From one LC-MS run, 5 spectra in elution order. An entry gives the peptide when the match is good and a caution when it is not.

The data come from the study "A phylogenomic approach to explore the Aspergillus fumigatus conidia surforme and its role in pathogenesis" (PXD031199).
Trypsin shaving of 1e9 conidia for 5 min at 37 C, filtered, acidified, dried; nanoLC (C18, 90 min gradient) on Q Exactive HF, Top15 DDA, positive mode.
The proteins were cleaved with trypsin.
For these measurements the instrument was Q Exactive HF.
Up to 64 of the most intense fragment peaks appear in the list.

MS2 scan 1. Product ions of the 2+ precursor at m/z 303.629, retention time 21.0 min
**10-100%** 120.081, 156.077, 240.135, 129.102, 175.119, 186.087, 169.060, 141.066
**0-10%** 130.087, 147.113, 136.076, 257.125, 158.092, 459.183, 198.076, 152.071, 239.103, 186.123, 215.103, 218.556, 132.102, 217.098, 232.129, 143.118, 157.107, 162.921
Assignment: unassigned
Observed mass: 605.243 Da

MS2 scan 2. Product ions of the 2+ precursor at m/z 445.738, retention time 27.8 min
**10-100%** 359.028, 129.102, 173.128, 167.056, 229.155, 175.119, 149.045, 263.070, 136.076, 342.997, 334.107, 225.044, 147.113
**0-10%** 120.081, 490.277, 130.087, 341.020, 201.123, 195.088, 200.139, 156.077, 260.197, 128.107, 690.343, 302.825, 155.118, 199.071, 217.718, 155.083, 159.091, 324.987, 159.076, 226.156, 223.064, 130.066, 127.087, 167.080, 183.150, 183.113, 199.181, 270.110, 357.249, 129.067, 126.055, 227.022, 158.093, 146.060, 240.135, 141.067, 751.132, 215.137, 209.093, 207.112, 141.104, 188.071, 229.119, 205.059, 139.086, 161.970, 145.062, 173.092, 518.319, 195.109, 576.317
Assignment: not identified
Observed mass: 889.461 Da

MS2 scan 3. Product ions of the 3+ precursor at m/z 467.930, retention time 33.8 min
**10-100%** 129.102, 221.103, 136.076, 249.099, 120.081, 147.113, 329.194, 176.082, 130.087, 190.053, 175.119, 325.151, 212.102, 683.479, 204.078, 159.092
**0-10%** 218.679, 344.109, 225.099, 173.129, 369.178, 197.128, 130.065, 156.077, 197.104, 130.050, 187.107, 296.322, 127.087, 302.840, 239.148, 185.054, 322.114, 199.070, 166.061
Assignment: none found
Observed mass: 1400.768 Da

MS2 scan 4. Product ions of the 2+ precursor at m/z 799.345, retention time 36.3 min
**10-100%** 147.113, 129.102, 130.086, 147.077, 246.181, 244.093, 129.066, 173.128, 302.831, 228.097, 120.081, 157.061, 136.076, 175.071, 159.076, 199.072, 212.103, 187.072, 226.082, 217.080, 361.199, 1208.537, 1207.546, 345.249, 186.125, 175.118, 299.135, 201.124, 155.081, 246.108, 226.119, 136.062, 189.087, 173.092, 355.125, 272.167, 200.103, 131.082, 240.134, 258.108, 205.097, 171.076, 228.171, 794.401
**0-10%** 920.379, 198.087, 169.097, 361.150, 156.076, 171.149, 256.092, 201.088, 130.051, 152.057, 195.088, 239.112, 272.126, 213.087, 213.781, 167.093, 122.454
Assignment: unknown
Observed mass: 1596.675 Da

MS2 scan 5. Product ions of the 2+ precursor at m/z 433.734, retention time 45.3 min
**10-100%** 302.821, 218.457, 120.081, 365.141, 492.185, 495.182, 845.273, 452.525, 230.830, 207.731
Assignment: GGYSELIK (30%)
Observed mass: 865.453 Da
Assigned peaks: 365.141 [b4]